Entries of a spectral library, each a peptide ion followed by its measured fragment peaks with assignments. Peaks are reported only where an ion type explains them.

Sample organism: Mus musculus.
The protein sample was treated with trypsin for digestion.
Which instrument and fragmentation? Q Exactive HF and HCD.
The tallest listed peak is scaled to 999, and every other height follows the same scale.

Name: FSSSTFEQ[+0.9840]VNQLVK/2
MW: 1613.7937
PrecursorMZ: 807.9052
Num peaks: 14
147.113 612 y1
207.113 708 a2
217.097 407 b2-H2O
235.108 442 b2
246.181 246 y2
304.129 475 b3-H2O
601.369 498 y5
700.434 353 y6
829.479 554 y7
958.523 842 y8
1105.591 999 y9
1206.638 490 y10
1293.671 308 y11
1380.688 377 y12
Reliability: 0.98